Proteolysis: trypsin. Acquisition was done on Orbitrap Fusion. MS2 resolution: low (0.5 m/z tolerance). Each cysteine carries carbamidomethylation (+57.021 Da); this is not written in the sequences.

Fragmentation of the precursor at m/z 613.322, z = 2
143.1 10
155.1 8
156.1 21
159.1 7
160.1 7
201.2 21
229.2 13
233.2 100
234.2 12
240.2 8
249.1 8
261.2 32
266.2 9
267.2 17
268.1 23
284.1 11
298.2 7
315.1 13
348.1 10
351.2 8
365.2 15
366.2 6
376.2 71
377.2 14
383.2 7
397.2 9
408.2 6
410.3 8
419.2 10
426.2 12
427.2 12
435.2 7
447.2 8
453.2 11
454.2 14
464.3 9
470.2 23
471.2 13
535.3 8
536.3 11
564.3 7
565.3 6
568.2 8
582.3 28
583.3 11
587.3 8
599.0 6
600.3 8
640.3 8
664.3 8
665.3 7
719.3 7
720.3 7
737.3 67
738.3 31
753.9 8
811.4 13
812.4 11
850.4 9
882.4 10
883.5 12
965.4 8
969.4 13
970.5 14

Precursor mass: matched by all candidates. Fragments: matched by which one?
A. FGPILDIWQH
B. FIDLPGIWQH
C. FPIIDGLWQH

B fits best. The number of matched b and y ions is 5 for A, 11 for B and 7 for C.

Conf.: 99%
Peak labels:
a2: 233.2
b3: 376.2
y6: 737.3
b2: 261.2
y6 M+1: 738.3
y3: 470.2
y1: 156.1
y2-NH3: 267.2
b3 M+1: 377.2
y2: 284.1
y3-NH3: 453.2
y4: 583.3
a3: 348.1
y7: 850.4
y2-H2O: 266.2
y8: 965.4
y5: 640.3
b5-H2O: 568.2
y6-H2O: 719.3
Imm-W: 159.1